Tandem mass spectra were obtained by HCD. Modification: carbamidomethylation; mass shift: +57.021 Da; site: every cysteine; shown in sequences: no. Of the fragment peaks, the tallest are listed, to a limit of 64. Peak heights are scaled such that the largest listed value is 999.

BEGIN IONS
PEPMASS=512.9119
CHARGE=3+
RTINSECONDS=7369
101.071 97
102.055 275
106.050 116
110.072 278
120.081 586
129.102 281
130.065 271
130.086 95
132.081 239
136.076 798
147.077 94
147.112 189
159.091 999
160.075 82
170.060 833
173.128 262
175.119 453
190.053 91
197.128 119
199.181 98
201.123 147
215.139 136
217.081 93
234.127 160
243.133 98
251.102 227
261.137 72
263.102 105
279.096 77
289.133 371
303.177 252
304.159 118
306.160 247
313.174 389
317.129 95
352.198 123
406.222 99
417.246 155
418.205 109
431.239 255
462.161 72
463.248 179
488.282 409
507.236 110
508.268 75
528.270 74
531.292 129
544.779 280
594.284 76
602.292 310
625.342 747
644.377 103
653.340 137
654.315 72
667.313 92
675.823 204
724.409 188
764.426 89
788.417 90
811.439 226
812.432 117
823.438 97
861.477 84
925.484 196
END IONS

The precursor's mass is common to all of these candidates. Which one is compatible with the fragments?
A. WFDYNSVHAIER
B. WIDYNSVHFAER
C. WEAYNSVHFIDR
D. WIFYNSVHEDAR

Select A (WFDYNSVHAIER). Counting the matched b and y ions gives 14 for A, 3 for B, 2 for C and 2 for D.

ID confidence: 0.99
Assigned peaks: y1+ 175.12; y2+ 304.16; y3+ 417.25; y4+ 488.28; y5+ 625.34; y5++ 313.17; y6+ 724.41; y7+ 811.44; y7++ 406.22; y8+ 925.48; y8++ 463.25; y9++ 544.78; y10++ 602.29; y11++ 675.82; y11-NH3++ 667.31; a2+ 306.16; precursor-NH3+++ 507.24; int(IE-CO) 215.14; int(IE) 243.13; int(DY-CO) 251.10; int(FD) 263.10; int(DY) 279.10; imm(E) 102.06; imm(H) 110.07; imm(F) 120.08; imm(Y) 136.08; imm(W) 159.09